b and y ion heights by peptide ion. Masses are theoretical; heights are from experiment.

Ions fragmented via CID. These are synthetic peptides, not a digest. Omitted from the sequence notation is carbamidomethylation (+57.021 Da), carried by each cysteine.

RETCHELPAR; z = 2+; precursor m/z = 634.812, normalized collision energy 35
286.151 -> I=6 b2
293.171 -> I=12 y5^2
342.648 -> I=23 b5^2
343.209 -> I=28 y3
387.199 -> I=21 b3
456.293 -> I=79 y4
512.237 -> I=33 b8^2
556.761 -> I=100 y9^2
585.336 -> I=23 y5
684.288 -> I=41 b5
722.394 -> I=7 y6
813.331 -> I=54 b6
882.425 -> I=16 y7
926.415 -> I=54 b7
983.473 -> I=21 y8
1094.505 -> I=59 b9
1112.515 -> I=27 y9

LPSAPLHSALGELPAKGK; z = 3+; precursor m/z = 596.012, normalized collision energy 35
202.137 -> I=1 y4^2
204.134 -> I=1 y2
211.144 -> I=6 b2
250.663 -> I=2 y5^2
298.176 -> I=3 b3
307.205 -> I=1 y6^2
332.229 -> I=1 y3
358.708 -> I=2 b7^2
369.213 -> I=9 b4
371.727 -> I=2 y7^2
400.237 -> I=2 y8^2
402.224 -> I=4 b8^2
403.266 -> I=2 y4
437.743 -> I=10 b9^2
456.779 -> I=4 y9^2
466.266 -> I=5 b5
492.298 -> I=1 y10^2
494.285 -> I=6 b10^2
500.319 -> I=25 y5
522.795 -> I=4 b11^2
579.350 -> I=20 b6
587.317 -> I=54 b12^2
604.343 -> I=3 y12^2
613.403 -> I=9 y6
643.859 -> I=10 b13^2
660.885 -> I=3 y13^2
692.385 -> I=4 b14^2
709.412 -> I=39 y14^2
716.409 -> I=4 b7
727.904 -> I=5 b15^2
742.446 -> I=5 y7
744.930 -> I=20 y15^2
788.446 -> I=100 y16^2
791.951 -> I=6 b16^2
799.467 -> I=18 y8
803.441 -> I=3 b8
820.462 -> I=6 b17^2
874.478 -> I=4 b9
912.551 -> I=5 y9
983.588 -> I=2 y10
987.562 -> I=2 b10
1044.584 -> I=1 b11
1070.620 -> I=1 y11
1173.626 -> I=2 b12
1207.679 -> I=1 y12
1286.710 -> I=1 b13
1320.763 -> I=1 y13

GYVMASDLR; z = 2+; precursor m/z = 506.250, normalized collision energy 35
175.119 -> I=2 y1
221.092 -> I=26 b2
281.153 -> I=1 y5^2
288.203 -> I=12 y2
320.160 -> I=50 b3
346.673 -> I=2 y6^2
396.208 -> I=36 y7^2
403.230 -> I=13 y3
451.201 -> I=22 b4
477.739 -> I=3 y8^2
490.262 -> I=49 y4
522.238 -> I=29 b5
561.299 -> I=61 y5
609.270 -> I=12 b6
692.340 -> I=100 y6
724.297 -> I=7 b7
791.408 -> I=36 y7
837.381 -> I=5 b8
954.471 -> I=1 y8

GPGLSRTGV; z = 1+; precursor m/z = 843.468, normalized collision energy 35
276.155 -> I=2 y3
325.187 -> I=10 b4
412.219 -> I=10 b5
432.257 -> I=8 y4
519.289 -> I=16 y5
568.320 -> I=94 b6
632.373 -> I=18 y6
669.368 -> I=24 b7
689.394 -> I=100 y7
726.389 -> I=50 b8
786.447 -> I=17 y8

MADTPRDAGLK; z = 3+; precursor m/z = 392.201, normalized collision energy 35
147.113 -> I=1 y1
159.113 -> I=1 y3^2
203.085 -> I=3 b2
252.145 -> I=1 y5^2
260.197 -> I=1 y2
317.218 -> I=1 y3
318.112 -> I=1 b3
330.195 -> I=1 y6^2
336.660 -> I=1 b6^2
378.722 -> I=1 y7^2
388.255 -> I=1 y4
419.159 -> I=1 b4
429.246 -> I=8 y8^2
429.692 -> I=8 b8^2
486.759 -> I=47 y9^2
503.282 -> I=1 y5
514.745 -> I=1 b10^2
516.212 -> I=1 b5
522.278 -> I=100 y10^2
659.383 -> I=1 y6
756.436 -> I=1 y7
858.377 -> I=1 b8
915.399 -> I=1 b9
972.511 -> I=1 y9

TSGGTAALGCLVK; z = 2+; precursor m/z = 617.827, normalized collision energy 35
189.087 -> I=3 b2
246.108 -> I=7 b3
246.181 -> I=7 y2
303.130 -> I=3 b4
345.204 -> I=5 y6^2
359.265 -> I=7 y3
404.178 -> I=8 b5
416.241 -> I=1 y8^2
475.215 -> I=11 b6
495.276 -> I=2 y10^2
519.296 -> I=23 y4
523.787 -> I=10 y11^2
546.252 -> I=15 b7
567.303 -> I=8 y12^2
576.317 -> I=100 y5
659.336 -> I=23 b8
689.401 -> I=52 y6
716.357 -> I=8 b9
760.439 -> I=68 y7
831.476 -> I=55 y8
876.388 -> I=4 b10
932.523 -> I=12 y9
989.472 -> I=17 b11
989.545 -> I=17 y10
1046.566 -> I=27 y11
1088.541 -> I=33 b12
1133.598 -> I=1 y12

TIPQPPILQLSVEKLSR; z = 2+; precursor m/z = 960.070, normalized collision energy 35
312.192 -> I=1 b3
375.235 -> I=1 y3
440.250 -> I=1 b4
466.282 -> I=1 y8^2
503.330 -> I=1 y4
530.311 -> I=1 y9^2
537.303 -> I=1 b5
586.854 -> I=1 y10^2
632.373 -> I=1 y5
634.356 -> I=1 b6
643.396 -> I=1 y11^2
691.922 -> I=1 y12^2
731.441 -> I=1 y6
740.448 -> I=52 y13^2
747.440 -> I=1 b7
804.478 -> I=1 y14^2
818.473 -> I=1 y7
829.498 -> I=1 b15^2
853.004 -> I=100 y15^2
860.524 -> I=1 b8
909.546 -> I=1 y16^2
931.557 -> I=3 y8
988.583 -> I=1 b9
1059.616 -> I=1 y9
1101.667 -> I=1 b10
1172.700 -> I=1 y10
1188.699 -> I=1 b11
1285.784 -> I=1 y11
1287.767 -> I=1 b12
1382.837 -> I=1 y12
1416.810 -> I=1 b13
1479.889 -> I=9 y13
1544.905 -> I=1 b14
1607.948 -> I=1 y14
1657.989 -> I=1 b15
1705.001 -> I=1 y15
1745.021 -> I=1 b16

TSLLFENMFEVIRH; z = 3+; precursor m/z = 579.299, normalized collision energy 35
189.087 -> I=7 b2
213.135 -> I=1 y3^2
262.669 -> I=1 y4^2
302.171 -> I=10 b3
312.178 -> I=2 y2
327.190 -> I=1 y5^2
400.724 -> I=1 y6^2
415.255 -> I=11 b4
425.262 -> I=3 y3
466.245 -> I=1 y7^2
523.266 -> I=6 y8^2
524.330 -> I=3 y4
562.324 -> I=4 b5
587.787 -> I=9 y9^2
653.373 -> I=4 y5
661.322 -> I=100 y10^2
691.366 -> I=1 b6
717.864 -> I=85 y11^2
774.406 -> I=99 y12^2
790.911 -> I=4 b13^2
800.441 -> I=2 y6
805.409 -> I=1 b7
817.922 -> I=16 y13^2
931.482 -> I=1 y7
936.450 -> I=1 b8
1045.525 -> I=1 y8
1083.518 -> I=1 b9
1174.567 -> I=1 y9
1212.561 -> I=1 b10
1311.629 -> I=1 b11
1321.636 -> I=1 y10
1424.713 -> I=1 b12

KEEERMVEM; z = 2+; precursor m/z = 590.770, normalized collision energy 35
258.145 -> I=4 b2
279.101 -> I=6 y2
333.159 -> I=1 y5^2
336.669 -> I=1 b5^2
378.169 -> I=2 y3
387.187 -> I=6 b3
402.189 -> I=3 b6^2
451.724 -> I=20 b7^2
462.202 -> I=2 y7^2
509.210 -> I=3 y4
516.230 -> I=100 b4
516.245 -> I=100 b8^2
665.311 -> I=11 y5
672.331 -> I=4 b5
794.354 -> I=21 y6
803.372 -> I=5 b6
902.440 -> I=26 b7
923.396 -> I=41 y7
1031.483 -> I=8 b8
1052.439 -> I=57 y8

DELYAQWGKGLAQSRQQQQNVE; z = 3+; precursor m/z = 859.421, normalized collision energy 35
245.077 -> I=2 b2
247.129 -> I=4 y2
358.161 -> I=7 b3
361.172 -> I=4 y3
489.230 -> I=10 y4
515.257 -> I=2 y8^2
521.224 -> I=4 b4
546.261 -> I=2 b9^2
574.772 -> I=5 b10^2
592.261 -> I=9 b5
617.289 -> I=19 y5
622.803 -> I=27 y10^2
631.314 -> I=31 b11^2
658.321 -> I=8 y11^2
666.833 -> I=9 b12^2
720.320 -> I=17 b6
730.862 -> I=29 b13^2
743.374 -> I=20 y13^2
745.348 -> I=29 y6
774.378 -> I=24 b14^2
807.421 -> I=10 y14^2
835.932 -> I=14 y15^2
852.429 -> I=4 b15^2
873.406 -> I=5 y7
906.399 -> I=10 b7
916.458 -> I=22 b16^2
928.972 -> I=15 y16^2
963.421 -> I=8 b8
980.487 -> I=67 b17^2
993.001 -> I=4 y17^2
1028.520 -> I=18 y18^2
1029.507 -> I=9 y8
1044.516 -> I=92 b18^2
1091.516 -> I=7 b9
1108.546 -> I=78 b19^2
1116.539 -> I=8 y9
1148.537 -> I=12 b10
1165.567 -> I=100 b20^2
1166.593 -> I=91 y20^2
1215.101 -> I=43 b21^2
1244.598 -> I=1 y10
1261.621 -> I=4 b11
1315.635 -> I=2 y11
1332.658 -> I=4 b12
1428.719 -> I=1 y12
1460.717 -> I=1 b13

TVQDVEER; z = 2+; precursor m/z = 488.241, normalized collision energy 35
175.119 -> I=13 y1
201.123 -> I=32 b2
304.162 -> I=7 y2
324.153 -> I=1 y5^2
329.182 -> I=9 b3
388.183 -> I=46 y6^2
433.204 -> I=16 y3
437.717 -> I=5 y7^2
444.209 -> I=8 b4
532.273 -> I=11 y4
543.277 -> I=5 b5
647.299 -> I=26 y5
672.320 -> I=3 b6
775.358 -> I=100 y6
801.362 -> I=6 b7
874.427 -> I=1 y7